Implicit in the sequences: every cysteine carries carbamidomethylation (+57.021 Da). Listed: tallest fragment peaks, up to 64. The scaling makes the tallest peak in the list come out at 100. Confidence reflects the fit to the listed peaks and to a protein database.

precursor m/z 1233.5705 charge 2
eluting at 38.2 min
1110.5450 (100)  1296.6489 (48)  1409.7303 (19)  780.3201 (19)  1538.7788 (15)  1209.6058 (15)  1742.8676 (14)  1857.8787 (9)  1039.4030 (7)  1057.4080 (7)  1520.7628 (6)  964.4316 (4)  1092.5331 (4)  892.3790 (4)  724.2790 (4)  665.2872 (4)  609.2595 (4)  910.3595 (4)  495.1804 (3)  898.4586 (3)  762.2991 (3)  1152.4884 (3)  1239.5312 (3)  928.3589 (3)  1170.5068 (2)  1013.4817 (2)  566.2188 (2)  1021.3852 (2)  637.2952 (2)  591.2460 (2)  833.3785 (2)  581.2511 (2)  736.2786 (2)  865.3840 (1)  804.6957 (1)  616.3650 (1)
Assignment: TGYTGEDGFEISVPDEH[Oxidation]AVDLAK
Reliability: possible
Other possibilities: -
Neutral mass: 2465.126 Da
Ion assignments: [(495.1804, "int. PDEH[Oxidation]"), (566.2188, "int. PDEH[Oxidation]A"), (591.2460, "b6-H2O"), (609.2595, "b6"), (616.3650, "y6"), (665.2872, "int. PDEH[Oxidation]AV"), (724.2790, "b7"), (898.4586, "y8"), (910.3595, "b9-H2O"), (928.3589, "b9"), (1013.4817, "y9"), (1039.4030, "b10-H2O"), (1057.4080, "b10"), (1092.5331, "y10-H2O"), (1110.5450, "y10"), (1152.4884, "b11-H2O"), (1170.5068, "b11"), (1209.6058, "y11"), (1239.5312, "b12-H2O"), (1296.6489, "y12"), (1409.7303, "y13"), (1520.7628, "y14-H2O"), (1538.7788, "y14"), (1742.8676, "y16"), (1857.8787, "y17")]

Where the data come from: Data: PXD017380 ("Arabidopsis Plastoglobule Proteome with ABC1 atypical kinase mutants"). Species of origin: Arabidopsis thaliana. Conditions of this sample: strain: Col-0; time: 2.5 weeks growth; medium: soil, 16 hour photoperiod. Proteins were proteolysed with trypsin. Measurements were performed with Q Exactive as the instrument.